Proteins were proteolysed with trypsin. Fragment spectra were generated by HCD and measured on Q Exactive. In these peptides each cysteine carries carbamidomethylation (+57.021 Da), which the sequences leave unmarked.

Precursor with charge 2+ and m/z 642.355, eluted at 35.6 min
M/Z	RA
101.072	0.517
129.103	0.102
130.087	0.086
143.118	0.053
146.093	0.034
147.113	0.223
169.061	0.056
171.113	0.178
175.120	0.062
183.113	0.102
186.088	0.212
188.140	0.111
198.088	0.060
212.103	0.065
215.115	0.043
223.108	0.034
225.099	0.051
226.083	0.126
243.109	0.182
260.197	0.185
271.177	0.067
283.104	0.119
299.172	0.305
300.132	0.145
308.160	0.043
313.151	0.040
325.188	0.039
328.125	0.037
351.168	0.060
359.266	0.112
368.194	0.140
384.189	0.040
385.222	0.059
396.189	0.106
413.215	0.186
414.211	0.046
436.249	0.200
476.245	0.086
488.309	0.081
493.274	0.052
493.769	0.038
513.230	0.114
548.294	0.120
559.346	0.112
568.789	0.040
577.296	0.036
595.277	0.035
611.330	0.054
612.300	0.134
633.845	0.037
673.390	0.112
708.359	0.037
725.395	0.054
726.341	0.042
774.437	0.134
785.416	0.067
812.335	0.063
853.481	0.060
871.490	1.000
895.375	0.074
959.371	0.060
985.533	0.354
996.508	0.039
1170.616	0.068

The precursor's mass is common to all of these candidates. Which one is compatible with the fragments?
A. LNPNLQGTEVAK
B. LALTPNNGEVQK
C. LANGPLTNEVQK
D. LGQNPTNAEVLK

(D)

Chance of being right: 99%
Labelled peaks: {"y1": 147.113, "y2": 260.197, "y3": 359.266, "y4": 488.309, "y5": 559.346, "y6": 673.390, "y7": 774.437, "y8": 871.490, "y8(2+)": 436.249, "y9": 985.533, "y9(2+)": 493.274, "y11": 1170.616, "b2": 171.113, "b3": 299.172, "b4": 413.215, "y1-H2O": 129.103, "y1-NH3": 130.087, "y8-H2O": 853.481, "y10-H2O(2+)": 548.294, "y11-NH3(2+)": 577.296, "b4-NH3": 396.189, "a2": 143.118, "a3": 271.177, "a4": 385.222, "precursor-NH3(2+)": 633.845, "int(GQ)": 186.088, "int(NP)": 212.103, "int(QN-CO)": 215.115, "int(QN)": 243.109, "int(GQN)": 300.132, "int(NPT)": 313.151, "int(PTNA)": 384.189, "int(PTNAE)": 513.230, "int(PTNAEV)": 612.300, "imm(Q)": 101.072}